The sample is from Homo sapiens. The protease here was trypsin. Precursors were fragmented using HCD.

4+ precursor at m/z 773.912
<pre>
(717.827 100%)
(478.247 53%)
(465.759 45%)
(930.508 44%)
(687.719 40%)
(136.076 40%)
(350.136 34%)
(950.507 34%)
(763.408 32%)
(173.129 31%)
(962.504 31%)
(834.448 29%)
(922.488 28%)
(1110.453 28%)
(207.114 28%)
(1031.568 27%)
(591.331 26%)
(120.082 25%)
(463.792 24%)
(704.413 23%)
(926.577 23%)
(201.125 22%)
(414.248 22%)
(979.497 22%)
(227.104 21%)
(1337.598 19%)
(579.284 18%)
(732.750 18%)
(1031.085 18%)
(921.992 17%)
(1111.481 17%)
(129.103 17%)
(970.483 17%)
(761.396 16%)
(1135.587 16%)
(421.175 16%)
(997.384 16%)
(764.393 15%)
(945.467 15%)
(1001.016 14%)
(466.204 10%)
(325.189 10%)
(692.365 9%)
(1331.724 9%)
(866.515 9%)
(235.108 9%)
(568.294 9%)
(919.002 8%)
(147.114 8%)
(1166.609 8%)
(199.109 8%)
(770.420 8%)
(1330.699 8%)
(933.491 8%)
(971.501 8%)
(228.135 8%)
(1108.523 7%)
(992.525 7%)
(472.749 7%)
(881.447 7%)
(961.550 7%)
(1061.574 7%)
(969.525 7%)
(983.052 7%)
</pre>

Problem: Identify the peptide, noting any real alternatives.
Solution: AYDAVQLFALTGPAESKGEITPELLGVM[Oxidation]R - 99%

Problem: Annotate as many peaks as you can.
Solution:
ion	m/z
y4	478.247
y8(2+)	465.759
y8	930.508
imm Y	136.076
b3	350.136
y18(2+)	950.507
y17(2+) M+1	922.488
a2	207.114
y9	1031.568
y5	591.331
imm F	120.082
y6	704.413
y4-CH4SO	414.248
b9	979.497
y17(2+)	921.992
b7	761.396
b4	421.175
y19(2+)	1001.016
y8-CH4SO	866.515
b2	235.108
y22(2+)	1166.609
y12	1330.699
y19-NH3(2+)	992.525

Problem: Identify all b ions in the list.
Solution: b2, b3, b4, b7 and b9.

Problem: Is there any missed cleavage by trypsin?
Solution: Missed cleavages: 1; C-terminal to K17.

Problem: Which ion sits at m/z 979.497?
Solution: The m/z 979.497 peak is b9, meaning the first 9 residues (AYDAVQLFA), charge 1+.

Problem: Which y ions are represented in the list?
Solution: y4, y5, y6, y8, y9, y12, y17, y18, y19 and y22.